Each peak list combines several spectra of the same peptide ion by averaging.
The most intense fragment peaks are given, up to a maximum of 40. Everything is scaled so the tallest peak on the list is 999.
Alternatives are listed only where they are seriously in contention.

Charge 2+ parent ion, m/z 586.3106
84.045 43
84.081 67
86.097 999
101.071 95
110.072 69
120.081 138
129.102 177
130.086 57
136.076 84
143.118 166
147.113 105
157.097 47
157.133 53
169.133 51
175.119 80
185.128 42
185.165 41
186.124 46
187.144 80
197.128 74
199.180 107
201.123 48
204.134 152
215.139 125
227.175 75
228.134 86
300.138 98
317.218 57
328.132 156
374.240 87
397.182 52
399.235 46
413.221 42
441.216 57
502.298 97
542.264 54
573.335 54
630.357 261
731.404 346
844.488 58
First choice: C[Pyro-carbamidomethyl]AIITGAGAGIGK
Estimated probability: 99%
Close rivals: nothing close
Monoisotopic mass: 1170.6067 Da; Cleavages seen: 9 of 12; From protein: 7alpha-hydroxysteroid dehydrogenase (hdhA, P0AET8); Protein's organism: Escherichia coli
Ions assigned:
84.081 → K-NH3 immonium
86.097 → L/I immonium
129.102 → y1-H2O
130.086 → y1-NH3
147.113 → y1
157.133 → AI-CO internal
185.128 → AI internal
186.124 → y2-H2O
187.144 → IT-CO internal
197.128 → IT-H2O internal
199.180 → II-CO internal
204.134 → y2
215.139 → IT internal
227.175 → II internal
228.134 → GIG internal
300.138 → a3
317.218 → y3
328.132 → b3
374.240 → y4
413.221 → a4
441.216 → b4
502.298 → y6
542.264 → b5
573.335 → y7
630.357 → y8
731.404 → y9
844.488 → y10

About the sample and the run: Sample: Escherichia coli. Precursors were fragmented using HCD.